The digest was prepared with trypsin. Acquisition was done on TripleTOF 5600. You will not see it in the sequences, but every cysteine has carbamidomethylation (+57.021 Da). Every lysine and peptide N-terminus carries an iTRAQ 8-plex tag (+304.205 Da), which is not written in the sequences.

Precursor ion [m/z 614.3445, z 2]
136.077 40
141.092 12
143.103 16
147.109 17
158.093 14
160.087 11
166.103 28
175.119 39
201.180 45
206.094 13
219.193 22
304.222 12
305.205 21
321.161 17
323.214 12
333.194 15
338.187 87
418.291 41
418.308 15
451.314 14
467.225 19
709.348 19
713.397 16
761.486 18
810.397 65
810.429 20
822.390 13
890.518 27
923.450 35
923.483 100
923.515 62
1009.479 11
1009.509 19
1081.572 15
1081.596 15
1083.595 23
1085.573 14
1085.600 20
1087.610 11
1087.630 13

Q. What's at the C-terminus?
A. Residue: arginine (R).

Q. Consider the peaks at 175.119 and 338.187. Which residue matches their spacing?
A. Gap: 163.068 | Match: tyrosine (Y) | Residue mass: 163.063

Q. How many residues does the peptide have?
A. The peptide is 7 residues long.

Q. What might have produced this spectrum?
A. ITLEEYR
Certainty: near certain, 99%

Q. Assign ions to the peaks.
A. {"y1": 175.119, "y2": 338.187, "y3": 467.225, "y5": 709.348, "y6": 810.397, "b1": 418.291, "b5": 890.518, "y1-NH3": 158.093, "y2-NH3": 321.161, "Imm-Y": 136.077}

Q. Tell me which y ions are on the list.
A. y1, y2, y3, y5 and y6.

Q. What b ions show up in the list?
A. b1 and b5.

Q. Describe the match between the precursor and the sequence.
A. Referenced to the computed m/z of 614.3480, the error is -5.6 ppm.

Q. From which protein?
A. Calcineurin B homologous protein 3 (TESC, A0ABI7YSJ8), residues 201 to 207.